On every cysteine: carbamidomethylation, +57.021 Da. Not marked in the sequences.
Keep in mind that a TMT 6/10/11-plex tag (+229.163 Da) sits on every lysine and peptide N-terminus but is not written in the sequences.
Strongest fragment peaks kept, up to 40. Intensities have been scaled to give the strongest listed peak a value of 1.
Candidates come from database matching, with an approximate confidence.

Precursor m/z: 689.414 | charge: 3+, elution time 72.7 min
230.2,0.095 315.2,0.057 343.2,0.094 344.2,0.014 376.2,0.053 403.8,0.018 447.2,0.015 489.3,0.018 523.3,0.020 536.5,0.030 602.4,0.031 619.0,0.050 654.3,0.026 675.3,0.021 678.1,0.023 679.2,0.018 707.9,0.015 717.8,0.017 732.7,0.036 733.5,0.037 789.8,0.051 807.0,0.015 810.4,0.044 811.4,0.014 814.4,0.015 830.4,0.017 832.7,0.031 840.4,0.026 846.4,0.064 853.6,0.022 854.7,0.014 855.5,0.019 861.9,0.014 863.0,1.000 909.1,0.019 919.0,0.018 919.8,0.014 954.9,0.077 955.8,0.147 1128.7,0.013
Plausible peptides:
#1 IPGGATLVFEVELLK with a sodium ion in place of a proton (+21.982 Da) (unlocalised) (low)
Observed mass: 2065.220 Da
Fragment assignments:
y1 +K: 376.2
y3 +LL: 602.4
b1 +I: 343.2
b10^2+: 619.0
y14-H2O^2+: 853.6
a1: 315.2

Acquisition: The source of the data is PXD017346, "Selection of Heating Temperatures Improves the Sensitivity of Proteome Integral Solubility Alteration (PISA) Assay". The sample material stems from Homo sapiens. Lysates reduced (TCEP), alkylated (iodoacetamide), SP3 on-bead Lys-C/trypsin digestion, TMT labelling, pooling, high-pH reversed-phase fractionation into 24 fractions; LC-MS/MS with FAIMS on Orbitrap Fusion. Sample conditions: material: cell line lysate. Digestion of the proteins employed trypsin. MS/MS on Orbitrap Fusion, fragmentation by CID. Fragment m/z values are accurate only to about 0.5.